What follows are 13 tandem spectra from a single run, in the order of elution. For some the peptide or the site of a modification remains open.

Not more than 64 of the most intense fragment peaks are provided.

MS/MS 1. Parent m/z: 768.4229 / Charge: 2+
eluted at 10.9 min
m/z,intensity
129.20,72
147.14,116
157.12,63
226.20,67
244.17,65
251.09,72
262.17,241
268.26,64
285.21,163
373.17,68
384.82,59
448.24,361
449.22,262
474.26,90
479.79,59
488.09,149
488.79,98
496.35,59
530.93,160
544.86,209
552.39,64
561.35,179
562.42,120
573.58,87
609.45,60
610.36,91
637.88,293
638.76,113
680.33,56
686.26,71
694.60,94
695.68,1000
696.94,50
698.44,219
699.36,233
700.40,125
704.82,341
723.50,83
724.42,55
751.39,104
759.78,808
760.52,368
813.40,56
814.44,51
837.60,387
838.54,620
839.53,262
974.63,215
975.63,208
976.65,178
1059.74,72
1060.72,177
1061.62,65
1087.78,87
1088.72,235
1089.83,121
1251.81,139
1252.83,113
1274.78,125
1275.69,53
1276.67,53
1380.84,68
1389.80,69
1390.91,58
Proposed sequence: RKPLN[+0.9840]IDHLGEDK
Match confidence: 0.90
Modified residues: deamidation on N5
Chemical formula: C66H110N20O22
Ion assignments:
147.14: y_1
244.17: y_2-H2O
262.17: y_2
268.26: b_2-NH3
285.21: b_2
373.17: y_3-H2O
448.24: y_4
544.86: b_9^2
561.35: y_5
573.58: b_10^2
610.36: b_5
637.88: b_11^2
680.33: y_6-H2O
695.68: b_12^2
698.44: y_6
723.50: b_6
759.78: prec-H2O^2
813.40: y_7
838.54: b_7
839.53: b_7 iso1
975.63: b_8
1060.72: a_9
1088.72: b_9
1089.83: b_9 iso1
1251.81: y_11
1252.83: y_11 iso1
1274.78: b_11
1275.69: b_11 iso1
1389.80: b_12
1390.91: b_12 iso1

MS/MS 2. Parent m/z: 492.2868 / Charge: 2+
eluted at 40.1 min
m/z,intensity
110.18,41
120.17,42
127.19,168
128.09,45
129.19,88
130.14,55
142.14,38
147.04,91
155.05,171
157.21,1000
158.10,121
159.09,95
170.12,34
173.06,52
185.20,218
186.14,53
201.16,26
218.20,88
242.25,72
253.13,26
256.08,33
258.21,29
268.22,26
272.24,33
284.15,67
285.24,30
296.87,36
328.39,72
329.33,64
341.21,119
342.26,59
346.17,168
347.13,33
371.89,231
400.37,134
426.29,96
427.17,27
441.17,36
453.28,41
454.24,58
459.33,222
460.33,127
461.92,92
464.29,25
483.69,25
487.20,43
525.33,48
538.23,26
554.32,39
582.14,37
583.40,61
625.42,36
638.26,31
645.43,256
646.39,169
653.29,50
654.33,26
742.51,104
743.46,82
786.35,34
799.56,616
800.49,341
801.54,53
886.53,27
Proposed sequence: AIGPWIQAK
Match confidence: 0.99
Modified residues: none
Chemical formula: C47H74N12O11
Ion assignments:
129.19: y_1-H2O
147.04: y_1
157.21: a_2
185.20: b_2
201.16: y_2-NH3
218.20: y_2
242.25: b_3
346.17: y_3
371.89: y_6^2
400.37: y_7^2
459.33: y_4
525.33: b_5
645.43: y_5
742.51: y_6
799.56: y_7
800.49: y_7 iso1

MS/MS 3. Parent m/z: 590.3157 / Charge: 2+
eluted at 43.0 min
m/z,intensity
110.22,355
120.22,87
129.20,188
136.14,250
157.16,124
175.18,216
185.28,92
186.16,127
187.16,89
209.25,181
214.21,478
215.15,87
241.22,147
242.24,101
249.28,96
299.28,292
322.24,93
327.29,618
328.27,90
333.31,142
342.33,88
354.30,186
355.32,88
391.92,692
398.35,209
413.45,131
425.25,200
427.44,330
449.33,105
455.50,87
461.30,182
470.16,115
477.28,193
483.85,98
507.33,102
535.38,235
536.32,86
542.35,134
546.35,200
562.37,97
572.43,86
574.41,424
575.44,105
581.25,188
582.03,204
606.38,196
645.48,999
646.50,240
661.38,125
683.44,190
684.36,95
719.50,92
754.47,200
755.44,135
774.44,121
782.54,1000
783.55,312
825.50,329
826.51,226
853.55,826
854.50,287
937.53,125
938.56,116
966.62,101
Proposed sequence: [+27.9949]-NALAHALQSAR
Match confidence: 0.85
Modified residues: formylation on the N-terminus
Chemical formula: C49H82N18O16
Ion assignments:
110.22: Imm-H
175.18: y_1
186.16: a_2
214.21: b_2
299.28: a_3
327.29: b_3
333.31: y_3
391.92: y_7^2
398.35: b_4
427.44: y_8^2
461.30: y_4
483.85: y_9^2
535.38: b_5
536.32: b_5 iso1
574.41: y_5
575.44: y_5 iso1
606.38: b_6
645.48: y_6
646.50: y_6 iso1
719.50: b_7
782.54: y_7
783.55: y_7 iso1
853.55: y_8
854.50: y_8 iso1
966.62: y_9

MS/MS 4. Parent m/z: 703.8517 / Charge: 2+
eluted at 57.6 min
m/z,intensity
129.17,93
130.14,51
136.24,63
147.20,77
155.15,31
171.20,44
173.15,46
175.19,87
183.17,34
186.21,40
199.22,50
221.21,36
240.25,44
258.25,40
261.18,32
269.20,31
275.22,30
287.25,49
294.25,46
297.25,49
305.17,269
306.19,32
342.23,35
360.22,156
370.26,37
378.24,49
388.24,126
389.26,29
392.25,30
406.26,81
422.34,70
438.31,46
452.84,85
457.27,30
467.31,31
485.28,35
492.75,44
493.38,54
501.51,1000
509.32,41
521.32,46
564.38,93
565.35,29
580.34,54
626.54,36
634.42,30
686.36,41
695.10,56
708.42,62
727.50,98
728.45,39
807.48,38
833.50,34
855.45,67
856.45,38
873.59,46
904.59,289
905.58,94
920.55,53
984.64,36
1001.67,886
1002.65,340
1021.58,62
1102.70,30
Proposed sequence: [+27.9949]-EFTPPVQAAYQK
Match confidence: 0.75
Ion assignments:
129.17: y_1-H2O
136.24: Imm-Y
147.20: y_1
258.25: y_2-NH3
275.22: y_2
287.25: b_2-H2O
305.17: b_2
378.24: a_3
388.24: b_3-H2O
389.26: b_3-H2O iso1
406.26: b_3
438.31: y_3
452.84: y_8^2
485.28: b_4-H2O
501.51: y_9^2
509.32: y_4
580.34: y_5
708.42: y_6
807.48: y_7
904.59: y_8
905.58: y_8 iso1
984.64: y_9-NH3
1001.67: y_9
1002.65: y_9 iso1
1102.70: y_10

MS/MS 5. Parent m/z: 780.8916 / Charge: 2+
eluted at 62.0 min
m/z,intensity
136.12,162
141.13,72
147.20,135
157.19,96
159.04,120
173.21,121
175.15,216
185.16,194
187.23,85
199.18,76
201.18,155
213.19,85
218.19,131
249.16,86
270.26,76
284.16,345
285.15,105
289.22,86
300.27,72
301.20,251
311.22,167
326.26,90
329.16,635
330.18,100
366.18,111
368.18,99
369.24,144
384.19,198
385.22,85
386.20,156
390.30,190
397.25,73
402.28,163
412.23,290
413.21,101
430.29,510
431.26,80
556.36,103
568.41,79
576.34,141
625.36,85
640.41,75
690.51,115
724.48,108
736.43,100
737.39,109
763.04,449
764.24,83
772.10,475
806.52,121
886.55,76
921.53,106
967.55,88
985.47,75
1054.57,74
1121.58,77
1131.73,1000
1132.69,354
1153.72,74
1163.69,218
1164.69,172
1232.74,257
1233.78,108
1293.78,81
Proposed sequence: [+27.9949]-YHTPLDMVSVTAAK
Match confidence: 0.85
Modified residues: formylation on the N-terminus
Chemical formula: C69H109N17O22S
Ion assignments:
136.12: Imm-Y
147.20: y_1
201.18: y_2-NH3
218.19: y_2
289.22: y_3
301.20: a_2
311.22: b_2-H2O
329.16: b_2
390.30: y_4
402.28: a_3
412.23: b_3-H2O
413.21: b_3-H2O iso1
430.29: b_3
431.26: b_3 iso1
576.34: y_6
640.41: b_5
737.39: b_6-H2O
772.10: prec-H2O^2
806.52: y_8
886.55: b_7
921.53: y_9
967.55: b_8-H2O
985.47: b_8
1054.57: b_9-H2O
1131.73: y_11
1132.69: y_11 iso1
1153.72: b_10-H2O
1232.74: y_12
1233.78: y_12 iso1

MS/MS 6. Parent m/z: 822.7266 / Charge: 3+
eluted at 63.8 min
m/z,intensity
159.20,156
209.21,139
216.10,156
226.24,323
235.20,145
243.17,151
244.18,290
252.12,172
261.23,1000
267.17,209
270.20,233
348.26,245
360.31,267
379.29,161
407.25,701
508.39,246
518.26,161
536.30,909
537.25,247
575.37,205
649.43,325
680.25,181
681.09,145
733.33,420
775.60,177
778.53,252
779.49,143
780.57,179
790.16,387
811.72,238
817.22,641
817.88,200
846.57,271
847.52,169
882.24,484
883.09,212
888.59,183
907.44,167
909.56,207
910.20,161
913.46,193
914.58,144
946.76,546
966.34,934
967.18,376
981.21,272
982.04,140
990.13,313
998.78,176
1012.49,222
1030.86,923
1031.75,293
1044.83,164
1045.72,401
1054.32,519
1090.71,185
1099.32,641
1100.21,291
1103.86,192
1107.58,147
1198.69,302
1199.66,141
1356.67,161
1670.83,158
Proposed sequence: [+27.9949]-LQHELEEAEERADIAESQVNK
Match confidence: 0.45
Other possibilities: [+27.9949]-IQHELEEAEERADIAESQVNK (0.45)
The I/L forms fit the peaks equally well.
Ion assignments for the leading candidate:
243.17: y_2-H2O
244.18: y_2-NH3
252.12: b_2-H2O
261.23: y_2
270.20: b_2
360.31: y_3
379.29: a_3
407.25: b_3
518.26: b_4-H2O
536.30: b_4
537.25: b_4 iso1
575.37: y_5
649.43: b_5
680.25: y_12^2
733.33: y_19^3
775.60: y_7
778.53: b_6
779.49: b_6 iso1
780.57: y_14^2
790.16: b_13^2
846.57: b_14^2
882.24: b_15^2
888.59: y_8
907.44: b_7
909.56: y_16^2
946.76: b_16^2
966.34: y_17^2
981.21: b_17-H2O^2
990.13: b_17^2
1030.86: y_18^2
1054.32: b_18^2
1099.32: y_19^2
1103.86: b_19^2
1107.58: b_9
1670.83: y_15-H2O

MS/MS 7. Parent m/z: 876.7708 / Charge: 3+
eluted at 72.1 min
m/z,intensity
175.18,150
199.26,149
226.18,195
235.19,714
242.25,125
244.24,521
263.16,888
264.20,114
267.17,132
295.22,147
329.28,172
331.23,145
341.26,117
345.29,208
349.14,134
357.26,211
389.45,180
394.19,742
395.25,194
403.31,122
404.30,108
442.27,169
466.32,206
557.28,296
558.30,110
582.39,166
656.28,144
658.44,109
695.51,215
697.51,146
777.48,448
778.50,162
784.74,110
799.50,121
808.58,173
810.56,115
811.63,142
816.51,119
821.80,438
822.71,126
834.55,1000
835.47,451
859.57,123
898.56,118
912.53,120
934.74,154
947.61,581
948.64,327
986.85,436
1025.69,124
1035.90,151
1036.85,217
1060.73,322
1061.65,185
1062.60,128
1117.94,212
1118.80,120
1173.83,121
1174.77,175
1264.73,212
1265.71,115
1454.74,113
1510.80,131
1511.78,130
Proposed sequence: DFMYVSQ[+0.9840]DPKDQLLLGPTYATPK
Match confidence: 0.50
Other possibilities: DFMYVSQDPKDQLLLGPTYATPK selected as M+1 (0.30); DFMYVSQDPKDQ[+0.9840]LLLGPTYATPK (0.10)
Ion assignments for the leading candidate:
226.18: y_2-H2O
235.19: a_2
244.24: y_2
263.16: b_2
345.29: y_3
389.45: y_7^2
394.19: b_3
395.25: b_3 iso1
557.28: b_4
558.30: b_4 iso1
656.28: b_5
658.44: y_18^3
777.48: y_7
778.50: y_7 iso1
816.51: y_8-H2O
821.80: y_15^2
834.55: y_8
835.47: y_8 iso1
934.74: y_17-H2O^2
947.61: y_9
948.64: y_9 iso1
986.85: y_18^2
1025.69: b_18^2
1036.85: y_19^2
1060.73: y_10
1061.65: y_10 iso1
1173.83: y_11
1174.77: y_21-H2O^2

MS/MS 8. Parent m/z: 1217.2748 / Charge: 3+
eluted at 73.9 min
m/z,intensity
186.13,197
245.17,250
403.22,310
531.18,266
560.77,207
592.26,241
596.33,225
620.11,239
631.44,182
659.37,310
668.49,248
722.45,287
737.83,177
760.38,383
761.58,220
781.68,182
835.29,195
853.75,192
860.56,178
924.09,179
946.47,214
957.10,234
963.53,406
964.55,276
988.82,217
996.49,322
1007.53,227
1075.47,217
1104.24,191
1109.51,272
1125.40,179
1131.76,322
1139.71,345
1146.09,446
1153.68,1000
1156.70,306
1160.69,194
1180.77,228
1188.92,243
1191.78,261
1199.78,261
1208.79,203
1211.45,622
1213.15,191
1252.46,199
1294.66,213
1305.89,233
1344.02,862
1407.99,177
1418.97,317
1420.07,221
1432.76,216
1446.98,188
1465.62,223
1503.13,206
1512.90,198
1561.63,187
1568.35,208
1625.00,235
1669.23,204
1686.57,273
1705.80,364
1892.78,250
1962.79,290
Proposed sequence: KSPFFDIKPVSIDVIAGESADFEC[+57.0215]HVTGAQPMR selected as M+1
Match confidence: 0.99
Modified residues: carbamidomethylation on C24
Chemical formula: C162H250N42O50S2
Ion assignments:
403.22: y_3
531.18: y_4
631.44: y_17^3
659.37: y_6
722.45: b_6
737.83: b_13^2
760.38: y_7
835.29: b_7
946.47: y_17^2 or b_8-NH3
963.53: b_8
964.55: b_8 iso1
996.49: y_9
1007.53: b_19-NH3^2 or b_19-H2O^2
1109.51: b_21^2 or b_31-H2O^3
1156.70: y_10
1344.02: y_25^2
1407.99: y_26^2
1432.76: y_12
1512.90: y_28-H2O^2
1669.23: y_30^2
1705.80: y_15
1962.79: y_18

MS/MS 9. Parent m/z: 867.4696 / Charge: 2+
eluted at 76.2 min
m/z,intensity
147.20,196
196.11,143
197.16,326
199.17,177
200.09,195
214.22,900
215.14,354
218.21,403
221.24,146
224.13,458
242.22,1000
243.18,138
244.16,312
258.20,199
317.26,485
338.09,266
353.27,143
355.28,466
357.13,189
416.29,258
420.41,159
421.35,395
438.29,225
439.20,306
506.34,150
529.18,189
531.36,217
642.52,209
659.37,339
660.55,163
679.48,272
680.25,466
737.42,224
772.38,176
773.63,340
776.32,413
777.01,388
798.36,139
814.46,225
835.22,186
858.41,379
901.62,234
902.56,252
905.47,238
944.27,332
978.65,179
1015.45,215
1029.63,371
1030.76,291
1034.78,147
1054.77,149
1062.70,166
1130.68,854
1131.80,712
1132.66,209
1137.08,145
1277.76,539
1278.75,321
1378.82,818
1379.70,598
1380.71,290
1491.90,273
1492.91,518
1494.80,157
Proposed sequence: QLITFTQELQDVVAK selected as M+1
Match confidence: 0.50
Other possibilities: QLITFTQ[+0.9840]ELQDVVAK (0.20); QLITFTQELQ[+0.9840]DVVAK (0.15)
Ion assignments for the leading candidate:
147.20: y_1
214.22: a_2
218.21: y_2
224.13: b_2-H2O
242.22: b_2
317.26: y_3
355.28: b_3
416.29: y_4
438.29: b_4-H2O
506.34: y_9-H2O^2
531.36: y_5
659.37: y_6
660.55: y_6 iso1
737.42: y_13-H2O^2
772.38: y_7
814.46: b_7-H2O
858.41: prec-H2O^2
901.62: y_8
1029.63: y_9
1030.76: y_9 iso1
1130.68: y_10
1131.80: y_10 iso1
1277.76: y_11
1278.75: y_11 iso1
1378.82: y_12
1379.70: y_12 iso1
1491.90: y_13

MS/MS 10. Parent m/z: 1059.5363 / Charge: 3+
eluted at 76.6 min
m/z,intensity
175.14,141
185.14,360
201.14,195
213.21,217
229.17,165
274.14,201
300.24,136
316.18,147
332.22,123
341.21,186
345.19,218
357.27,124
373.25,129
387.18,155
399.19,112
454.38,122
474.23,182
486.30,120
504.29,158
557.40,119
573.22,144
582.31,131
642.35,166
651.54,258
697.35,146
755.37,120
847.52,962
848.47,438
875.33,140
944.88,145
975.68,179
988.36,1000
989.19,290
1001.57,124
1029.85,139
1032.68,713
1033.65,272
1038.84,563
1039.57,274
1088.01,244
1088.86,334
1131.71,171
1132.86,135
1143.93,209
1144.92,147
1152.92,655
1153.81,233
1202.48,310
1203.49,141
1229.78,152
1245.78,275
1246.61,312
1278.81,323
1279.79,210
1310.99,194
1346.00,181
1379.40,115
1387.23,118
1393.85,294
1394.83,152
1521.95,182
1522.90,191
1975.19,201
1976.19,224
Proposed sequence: IVSGEAESVEVTPENLQ[+0.9840]DFVGKPVFTVER
Match confidence: 0.55
Other possibilities: IVSGEAESVEVTPEN[+0.9840]LQDFVGKPVFTVER (0.35); IVSGEAESVEVTPENLQDFVGKPVFTVER selected as M+1 (0.05)
Ion assignments for the leading candidate:
175.14: y_1
185.14: a_2
213.21: b_2
300.24: b_3
357.27: b_4
486.30: b_5
504.29: y_4
557.40: b_6
651.54: y_5
755.37: b_8-H2O
847.52: y_7
848.47: y_7 iso1
975.68: y_8
988.36: y_17^2
1001.57: b_10
1032.68: y_9
1033.65: y_9 iso1
1038.84: y_18^2
1088.86: y_19^2
1131.71: y_10
1132.86: y_10 iso1
1152.92: y_20^2
1202.48: y_21^2
1246.61: y_22^2
1278.81: y_11
1279.79: y_11 iso1
1310.99: y_23^2
1393.85: y_12
1394.83: y_12 iso1
1522.90: y_13

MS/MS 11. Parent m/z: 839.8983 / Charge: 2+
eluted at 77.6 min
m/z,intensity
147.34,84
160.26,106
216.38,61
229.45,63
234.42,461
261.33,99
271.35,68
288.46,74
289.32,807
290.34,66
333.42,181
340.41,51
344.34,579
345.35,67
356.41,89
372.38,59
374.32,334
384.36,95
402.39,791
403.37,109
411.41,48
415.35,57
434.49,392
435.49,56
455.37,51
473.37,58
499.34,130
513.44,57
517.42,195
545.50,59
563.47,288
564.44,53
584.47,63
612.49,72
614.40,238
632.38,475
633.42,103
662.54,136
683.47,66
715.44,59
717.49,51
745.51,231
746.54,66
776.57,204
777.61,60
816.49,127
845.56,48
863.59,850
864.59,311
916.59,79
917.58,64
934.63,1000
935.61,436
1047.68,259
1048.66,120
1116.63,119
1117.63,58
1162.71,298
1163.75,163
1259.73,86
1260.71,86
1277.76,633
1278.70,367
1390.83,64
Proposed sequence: [+27.9949]-MEIDDLASNVETVSK
Match confidence: 0.85
Modified residues: formylation on the N-terminus
Chemical formula: C69H115N17O29S
Ion assignments:
147.34: y_1
160.26: b_1
216.38: y_2-H2O
234.42: y_2
261.33: a_2
271.35: b_2-H2O
289.32: b_2
333.42: y_3
374.32: a_3
384.36: b_3-H2O
402.39: b_3
403.37: b_3 iso1
434.49: y_4
435.49: y_4 iso1
499.34: b_4-H2O
517.42: b_4
545.50: y_5-H2O
563.47: y_5
564.44: y_5 iso1
614.40: b_5-H2O
632.38: b_5
633.42: b_5 iso1
662.54: y_6
717.49: a_6
745.51: b_6
746.54: b_6 iso1
776.57: y_7
777.61: y_7 iso1
816.49: b_7
845.56: y_8-H2O
863.59: y_8
864.59: y_8 iso1
916.59: y_9-H2O
934.63: y_9
935.61: y_9 iso1
1047.68: y_10
1048.66: y_10 iso1
1116.63: b_10
1117.63: b_10 iso1
1162.71: y_11
1163.75: y_11 iso1
1259.73: y_12-H2O
1277.76: y_12
1278.70: y_12 iso1
1390.83: y_13

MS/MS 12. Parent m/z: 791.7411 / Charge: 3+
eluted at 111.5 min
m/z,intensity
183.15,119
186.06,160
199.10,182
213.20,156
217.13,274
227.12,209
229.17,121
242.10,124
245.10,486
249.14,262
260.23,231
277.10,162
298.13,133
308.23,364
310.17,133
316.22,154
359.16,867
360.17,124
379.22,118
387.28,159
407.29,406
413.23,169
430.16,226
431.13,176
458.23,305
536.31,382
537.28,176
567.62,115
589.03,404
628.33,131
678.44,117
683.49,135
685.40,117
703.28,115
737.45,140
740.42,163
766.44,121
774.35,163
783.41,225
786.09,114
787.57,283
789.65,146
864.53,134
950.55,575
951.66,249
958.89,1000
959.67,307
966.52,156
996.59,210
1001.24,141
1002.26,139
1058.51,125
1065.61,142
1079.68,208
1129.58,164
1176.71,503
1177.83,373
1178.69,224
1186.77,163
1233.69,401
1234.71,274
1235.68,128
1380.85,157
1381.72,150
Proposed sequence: DENVPPIVEFGPEYFD[-18.0106]GLIIK
Match confidence: 0.80
Ion assignments:
217.13: a_2
227.12: b_2-H2O
245.10: b_2
260.23: y_2
359.16: b_3
360.17: b_3 iso1
458.23: b_4
589.03: y_10^2
737.45: a_7
786.09: prec-H2O^3
787.57: y_7
864.53: b_8
950.55: y_8
951.66: y_8 iso1
958.89: y_17^2
1001.24: b_18^2
1079.68: y_9
1129.58: y_20^2
1176.71: y_10
1177.83: y_10 iso1
1233.69: y_11
1234.71: y_11 iso1
1380.85: y_12
1381.72: y_12 iso1

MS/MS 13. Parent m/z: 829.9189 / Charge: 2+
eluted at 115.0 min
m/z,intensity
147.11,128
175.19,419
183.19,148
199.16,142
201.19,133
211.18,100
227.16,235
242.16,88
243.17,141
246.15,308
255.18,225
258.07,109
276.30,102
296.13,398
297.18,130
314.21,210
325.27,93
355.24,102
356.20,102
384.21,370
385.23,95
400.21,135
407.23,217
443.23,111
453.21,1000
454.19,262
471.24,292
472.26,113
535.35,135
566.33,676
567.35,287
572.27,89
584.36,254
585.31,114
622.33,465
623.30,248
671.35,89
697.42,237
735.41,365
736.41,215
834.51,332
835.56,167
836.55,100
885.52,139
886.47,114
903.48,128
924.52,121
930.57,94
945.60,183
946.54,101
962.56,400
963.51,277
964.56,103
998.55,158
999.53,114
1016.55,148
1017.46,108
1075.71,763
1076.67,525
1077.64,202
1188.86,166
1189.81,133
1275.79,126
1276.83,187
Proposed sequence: [+27.9949]-EPESILQVLSQMEK
Match confidence: 0.85
Modified residues: formylation on the N-terminus
Chemical formula: C71H119N17O26S
Ion assignments:
147.11: y_1
227.16: a_2
255.18: b_2
276.30: y_2
356.20: a_3
384.21: b_3
385.23: b_3 iso1
407.23: y_3
443.23: a_4
453.21: b_4-H2O
454.19: b_4-H2O iso1
471.24: b_4
472.26: b_4 iso1
535.35: y_4
566.33: b_5-H2O
567.35: b_5-H2O iso1
584.36: b_5
585.31: b_5 iso1
622.33: y_5
623.30: y_5 iso1
697.42: b_6
735.41: y_6
736.41: y_6 iso1
834.51: y_7
835.56: y_7 iso1
924.52: b_8
962.56: y_8
963.51: y_8 iso1
1075.71: y_9
1076.67: y_9 iso1
1188.86: y_10
1189.81: y_10 iso1
1275.79: y_11

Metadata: Sample source (organism): Homo sapiens. The sample: material: skeletal muscle biopsy; clinical group: healthy (no neuromuscular disorder); extract: whole tissue protein lysate, tryptic digest. Enzyme: trypsin. These are HCD spectra acquired on Orbitrap Fusion Lumos. MS2 resolution: low (0.5 m/z tolerance).